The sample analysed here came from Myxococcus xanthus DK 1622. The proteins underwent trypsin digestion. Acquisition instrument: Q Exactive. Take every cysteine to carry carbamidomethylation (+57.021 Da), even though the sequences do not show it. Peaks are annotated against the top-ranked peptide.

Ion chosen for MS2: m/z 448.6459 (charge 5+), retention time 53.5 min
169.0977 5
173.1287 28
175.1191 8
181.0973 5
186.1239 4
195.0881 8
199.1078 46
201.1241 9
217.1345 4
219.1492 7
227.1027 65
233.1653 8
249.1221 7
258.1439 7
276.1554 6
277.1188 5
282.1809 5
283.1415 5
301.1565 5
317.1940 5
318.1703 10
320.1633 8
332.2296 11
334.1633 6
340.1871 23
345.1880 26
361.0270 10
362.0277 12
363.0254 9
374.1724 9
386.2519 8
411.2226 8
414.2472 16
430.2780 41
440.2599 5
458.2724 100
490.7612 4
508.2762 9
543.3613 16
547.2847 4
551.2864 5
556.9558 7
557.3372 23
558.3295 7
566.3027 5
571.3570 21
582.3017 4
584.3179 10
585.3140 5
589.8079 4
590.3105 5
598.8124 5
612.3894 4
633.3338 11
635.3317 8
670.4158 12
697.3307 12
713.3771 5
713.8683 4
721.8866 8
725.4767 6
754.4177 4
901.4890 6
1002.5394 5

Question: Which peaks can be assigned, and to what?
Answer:
- y3 +GKK, 332.2296
- y5 +HN[Deamidated], 584.3179
- y7 +AV, 754.4177
- y8 +F, 901.4890
- y9 +T, 1002.5394
- y11++ +GH, 598.8124
- y13++ +FV, 721.8866
- y15+++ +PE, 556.9558
- b3 +RST, 345.1880
- b4 +I, 458.2724
- b5 +L, 571.3570
- y11-H2O++, 589.8079
- b4-H2O, 440.2599
- a3, 317.1940
- a4, 430.2780
- a5, 543.3613
- int. TFA, 320.1633
- int. LPE, 340.1871
- int. PEF, 374.1724
- y11-H2O++ isotope, 590.3105

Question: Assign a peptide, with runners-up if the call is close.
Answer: {"RSTILPEFVGHTFAVHN[Deamidated]GKK": "98%"}

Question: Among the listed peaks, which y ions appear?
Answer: y3, y5, y7, y8, y9, y11, y13 and y15.

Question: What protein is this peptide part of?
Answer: Small ribosomal subunit protein uS19 (rpsS, Q1D771), residues 37 to 56.

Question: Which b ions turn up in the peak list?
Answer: b3, b4 and b5.